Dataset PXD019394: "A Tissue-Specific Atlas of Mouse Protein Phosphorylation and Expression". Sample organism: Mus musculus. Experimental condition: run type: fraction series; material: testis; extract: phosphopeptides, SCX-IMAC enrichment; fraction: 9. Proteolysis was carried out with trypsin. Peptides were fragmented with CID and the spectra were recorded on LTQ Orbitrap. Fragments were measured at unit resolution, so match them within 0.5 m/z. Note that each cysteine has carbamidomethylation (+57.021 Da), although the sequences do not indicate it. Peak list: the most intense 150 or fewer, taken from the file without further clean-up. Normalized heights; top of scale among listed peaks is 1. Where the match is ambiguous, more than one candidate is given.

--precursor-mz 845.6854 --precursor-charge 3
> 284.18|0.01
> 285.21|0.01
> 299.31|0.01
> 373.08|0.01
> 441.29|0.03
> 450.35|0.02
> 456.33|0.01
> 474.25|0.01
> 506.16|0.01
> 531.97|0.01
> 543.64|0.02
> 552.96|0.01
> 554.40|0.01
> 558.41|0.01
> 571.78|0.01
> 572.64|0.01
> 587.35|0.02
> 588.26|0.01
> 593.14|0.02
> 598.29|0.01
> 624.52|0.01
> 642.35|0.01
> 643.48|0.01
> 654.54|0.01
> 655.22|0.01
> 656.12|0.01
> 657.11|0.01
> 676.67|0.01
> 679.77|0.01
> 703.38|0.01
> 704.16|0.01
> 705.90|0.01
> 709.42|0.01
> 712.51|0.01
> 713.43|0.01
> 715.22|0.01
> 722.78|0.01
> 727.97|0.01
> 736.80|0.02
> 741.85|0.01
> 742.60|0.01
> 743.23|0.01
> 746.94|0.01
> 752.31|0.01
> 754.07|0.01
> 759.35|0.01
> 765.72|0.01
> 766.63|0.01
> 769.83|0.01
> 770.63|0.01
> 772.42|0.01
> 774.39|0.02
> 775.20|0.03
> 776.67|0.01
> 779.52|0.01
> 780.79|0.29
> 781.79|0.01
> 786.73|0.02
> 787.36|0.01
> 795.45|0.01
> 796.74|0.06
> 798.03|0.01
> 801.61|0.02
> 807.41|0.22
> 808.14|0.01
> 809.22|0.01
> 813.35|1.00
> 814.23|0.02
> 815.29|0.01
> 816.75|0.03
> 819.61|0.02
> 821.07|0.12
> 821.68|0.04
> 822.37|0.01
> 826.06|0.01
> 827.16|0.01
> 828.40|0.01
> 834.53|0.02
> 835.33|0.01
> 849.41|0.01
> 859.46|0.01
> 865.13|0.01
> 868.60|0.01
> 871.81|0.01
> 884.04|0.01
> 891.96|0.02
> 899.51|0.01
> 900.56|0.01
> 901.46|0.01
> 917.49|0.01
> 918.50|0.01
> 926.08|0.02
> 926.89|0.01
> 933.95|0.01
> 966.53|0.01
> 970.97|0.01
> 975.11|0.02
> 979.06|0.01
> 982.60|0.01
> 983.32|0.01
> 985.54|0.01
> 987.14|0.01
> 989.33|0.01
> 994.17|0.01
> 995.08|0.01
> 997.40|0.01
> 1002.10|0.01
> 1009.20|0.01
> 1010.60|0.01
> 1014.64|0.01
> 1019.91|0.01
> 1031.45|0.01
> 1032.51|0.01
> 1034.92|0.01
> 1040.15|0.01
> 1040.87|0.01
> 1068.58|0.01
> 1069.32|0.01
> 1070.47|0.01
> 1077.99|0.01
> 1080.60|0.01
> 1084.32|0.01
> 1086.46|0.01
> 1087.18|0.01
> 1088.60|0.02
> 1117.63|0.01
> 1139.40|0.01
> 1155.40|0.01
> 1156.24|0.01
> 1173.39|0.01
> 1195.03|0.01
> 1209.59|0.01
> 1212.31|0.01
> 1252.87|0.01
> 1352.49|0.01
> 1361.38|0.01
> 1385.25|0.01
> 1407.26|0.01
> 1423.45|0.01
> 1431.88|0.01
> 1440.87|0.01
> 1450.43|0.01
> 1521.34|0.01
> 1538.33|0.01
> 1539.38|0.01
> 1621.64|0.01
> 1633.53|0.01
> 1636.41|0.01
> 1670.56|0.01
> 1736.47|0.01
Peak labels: 807.41 is y21 3+, 834.53 is b15-H3PO4 2+, 813.35 is parent-H3PO4 3+
Top hit: DDKDLS[+79.9663]GS[+79.9663]EEDVADEKAPVIDK
How sure: 0.90
Runners-up: -
Chemical formula: C98H161N25O49P2
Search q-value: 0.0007
Protein match: Synaptonemal complex protein 3 (Sycp3, P70281)
Organism: Mus musculus
Neutral mass: 2534.034 Da
Order not fixed by the main ion series: D2-K22